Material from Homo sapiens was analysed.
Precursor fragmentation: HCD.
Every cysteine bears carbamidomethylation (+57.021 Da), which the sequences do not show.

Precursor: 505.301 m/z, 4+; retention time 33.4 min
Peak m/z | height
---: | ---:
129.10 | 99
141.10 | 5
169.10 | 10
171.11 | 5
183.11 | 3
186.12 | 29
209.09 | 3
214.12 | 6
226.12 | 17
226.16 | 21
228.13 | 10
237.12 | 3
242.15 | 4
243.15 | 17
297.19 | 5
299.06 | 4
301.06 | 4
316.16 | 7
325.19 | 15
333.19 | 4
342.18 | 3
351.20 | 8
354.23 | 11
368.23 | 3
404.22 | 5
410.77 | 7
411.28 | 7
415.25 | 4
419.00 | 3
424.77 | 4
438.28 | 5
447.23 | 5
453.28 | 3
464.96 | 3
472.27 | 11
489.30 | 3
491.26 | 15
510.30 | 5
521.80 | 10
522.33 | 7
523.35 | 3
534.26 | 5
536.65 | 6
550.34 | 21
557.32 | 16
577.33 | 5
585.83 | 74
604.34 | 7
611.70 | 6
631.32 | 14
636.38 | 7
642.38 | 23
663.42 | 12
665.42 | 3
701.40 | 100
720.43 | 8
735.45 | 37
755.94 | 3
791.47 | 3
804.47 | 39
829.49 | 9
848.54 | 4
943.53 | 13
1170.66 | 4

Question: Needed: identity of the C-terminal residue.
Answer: Residue: arginine (R).

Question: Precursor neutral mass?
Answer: In daltons, 2017.175, from (m/z − 1.00728) × 4.

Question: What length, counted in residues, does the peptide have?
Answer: 21 residues.

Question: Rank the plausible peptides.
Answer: GKPKPAGVLGAVNKPLSATGR - 99%

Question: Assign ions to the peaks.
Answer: b(2)-NH3 = 169.10, internal LG = 171.11, b(2) = 186.12, internal VN = 214.12, internal PAG = 226.12, internal KP = 226.16, internal AGV = 228.13, y(5)-H2O^2+ = 237.12, internal LGA = 242.15, internal NK = 243.15, internal KPA = 297.19, y(3)-NH3 = 316.16, internal PAGV = 325.19, y(3) = 333.19, internal GAVN = 342.18, y(7)^2+ = 351.20, b(8)^2+ = 368.23, y(4) = 404.22, b(4) = 411.28, y(8)^2+ = 415.25, b(9)^2+ = 424.77, b(10)^2+ = 453.28, y(9)^2+ = 472.27, y(5) = 491.26, y(10)^2+ = 521.80, y(17)^3+ = 536.65, internal PKPAGV = 550.34, y(11)^2+ = 557.32, y(12)-NH3^2+ = 577.33, y(12)^2+ = 585.83, y(6) = 604.34, y(19)^3+ = 611.70, b(7) = 636.38, y(13)^2+ = 642.38, y(7) = 701.40, y(15)^2+ = 720.43, b(8) = 735.45, y(16)^2+ = 755.94, y(17)^2+ = 804.47, y(8) = 829.49, b(9) = 848.54, y(9) = 943.53, y(12) = 1170.66

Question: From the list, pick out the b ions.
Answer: b2, b4, b7, b8, b9 and b10.

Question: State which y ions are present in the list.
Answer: y3, y4, y5, y6, y7, y8, y9, y10, y11, y12, y13, y15, y16, y17 and y19.

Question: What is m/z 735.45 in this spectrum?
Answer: Ion b(8) is the peak at m/z 735.45: the first 8 residues (GKPKPAGV), charge 1+.